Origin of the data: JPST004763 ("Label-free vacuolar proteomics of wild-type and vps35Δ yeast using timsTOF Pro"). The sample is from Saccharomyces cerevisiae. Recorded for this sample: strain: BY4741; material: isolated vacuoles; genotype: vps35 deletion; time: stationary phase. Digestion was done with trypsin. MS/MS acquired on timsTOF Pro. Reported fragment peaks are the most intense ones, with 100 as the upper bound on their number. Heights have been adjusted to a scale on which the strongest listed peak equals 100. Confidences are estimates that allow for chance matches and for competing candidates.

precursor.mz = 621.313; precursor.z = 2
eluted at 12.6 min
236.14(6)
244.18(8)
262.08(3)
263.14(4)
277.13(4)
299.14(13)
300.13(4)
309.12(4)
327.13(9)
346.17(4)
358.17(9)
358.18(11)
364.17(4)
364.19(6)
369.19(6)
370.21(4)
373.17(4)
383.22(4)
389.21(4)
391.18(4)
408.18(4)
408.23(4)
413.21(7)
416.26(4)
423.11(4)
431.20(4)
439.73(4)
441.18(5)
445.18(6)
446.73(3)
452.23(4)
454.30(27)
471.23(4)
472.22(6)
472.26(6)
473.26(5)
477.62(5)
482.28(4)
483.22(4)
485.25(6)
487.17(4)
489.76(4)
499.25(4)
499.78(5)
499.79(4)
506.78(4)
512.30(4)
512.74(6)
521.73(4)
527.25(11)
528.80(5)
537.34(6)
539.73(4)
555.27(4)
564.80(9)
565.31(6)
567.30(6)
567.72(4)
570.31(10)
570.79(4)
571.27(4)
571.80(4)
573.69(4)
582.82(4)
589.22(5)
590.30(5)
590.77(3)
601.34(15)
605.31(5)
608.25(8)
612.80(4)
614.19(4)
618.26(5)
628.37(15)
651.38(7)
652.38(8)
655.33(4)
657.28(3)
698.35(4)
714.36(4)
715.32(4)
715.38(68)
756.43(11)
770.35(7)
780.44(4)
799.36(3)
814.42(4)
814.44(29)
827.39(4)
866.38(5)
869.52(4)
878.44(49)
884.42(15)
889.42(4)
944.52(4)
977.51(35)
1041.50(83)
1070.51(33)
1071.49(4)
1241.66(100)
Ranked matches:
#1 TVYYNM(ox)PLPK (prob. 99%)
Elemental formula: C58H88N12O16S
Intensity explained: 40%
Bonds covered: 6 of 9
Species: Saccharomyces cerevisiae
Measured neutral mass: 1240.611 Da
Residues the ladder does not order: P7-K10
Peak identities:
454.30	y4
601.34	y5
715.38	y6
878.44	y7
439.73	y7 2+
1041.50	y8
570.79	y9 2+
364.19	b3
527.25	b4
651.38	y6-CH4SO
698.35	y6-NH3
814.44	y7-CH4SO
977.51	y8-CH4SO
512.74	y8-NH3 2+
346.17	b3-H2O
499.25	a4
612.80	precursor-NH3 2+
441.18	int(YYN)
472.22	int(NM(ox)PL)